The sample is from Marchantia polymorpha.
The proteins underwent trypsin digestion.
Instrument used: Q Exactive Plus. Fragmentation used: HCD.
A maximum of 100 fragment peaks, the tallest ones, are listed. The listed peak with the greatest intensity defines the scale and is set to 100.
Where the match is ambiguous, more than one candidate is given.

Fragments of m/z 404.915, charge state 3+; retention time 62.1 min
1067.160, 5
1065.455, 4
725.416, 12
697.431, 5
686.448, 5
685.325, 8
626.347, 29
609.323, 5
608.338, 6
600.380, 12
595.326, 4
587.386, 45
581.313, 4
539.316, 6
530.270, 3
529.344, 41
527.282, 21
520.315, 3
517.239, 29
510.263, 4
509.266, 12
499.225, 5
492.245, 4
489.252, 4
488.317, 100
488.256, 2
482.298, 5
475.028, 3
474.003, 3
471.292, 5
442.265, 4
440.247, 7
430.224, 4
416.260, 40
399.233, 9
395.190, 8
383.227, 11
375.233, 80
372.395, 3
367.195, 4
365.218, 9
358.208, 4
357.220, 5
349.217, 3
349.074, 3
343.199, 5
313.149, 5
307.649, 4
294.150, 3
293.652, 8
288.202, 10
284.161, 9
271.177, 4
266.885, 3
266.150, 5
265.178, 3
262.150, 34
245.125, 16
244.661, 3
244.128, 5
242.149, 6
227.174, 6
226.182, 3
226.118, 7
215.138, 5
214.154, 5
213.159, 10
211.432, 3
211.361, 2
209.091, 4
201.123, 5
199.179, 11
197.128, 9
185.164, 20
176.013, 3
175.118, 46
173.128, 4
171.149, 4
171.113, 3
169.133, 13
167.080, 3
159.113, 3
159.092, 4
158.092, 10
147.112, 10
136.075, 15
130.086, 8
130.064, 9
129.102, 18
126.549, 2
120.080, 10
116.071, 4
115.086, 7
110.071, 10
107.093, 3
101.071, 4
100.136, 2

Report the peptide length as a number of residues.
Residues: 11.

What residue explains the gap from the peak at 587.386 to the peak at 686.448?
The match is valine (V): gap 99.062, residue mass 99.068.

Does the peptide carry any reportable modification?
No reportable modification.

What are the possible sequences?
DKPVSVVLLSR
Match confidence: firm

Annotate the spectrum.
158.092 y1-NH3
169.133 int. PV-CO
173.128 int. LS-CO
175.118 y1
185.164 int. VL-CO
197.128 int. PV
199.179 int. LL-CO
201.123 int. LS
213.159 int. VL
226.118 b2-H2O
227.174 int. LL
244.128 b2
244.661 y4++
245.125 y2-NH3
262.150 y2
266.150 int. PVS-H2O
284.161 int. PVS
357.220 y3-H2O
358.208 y3-NH3
375.233 y3
383.227 int. PVSV
440.247 b4
471.292 y4-NH3
482.298 int. PVSVV
488.317 y4
509.266 b5-H2O
527.282 b5
587.386 y5
608.338 b6-H2O
609.323 b6-NH3
626.347 b6
686.448 y6
725.416 b7
Apparently also in the isolation window: DKWSPALQIR [z=3] - y2 288.202, y3 416.260, b4 517.239, y4 529.344, y5 600.380, b6 685.325, y6 697.431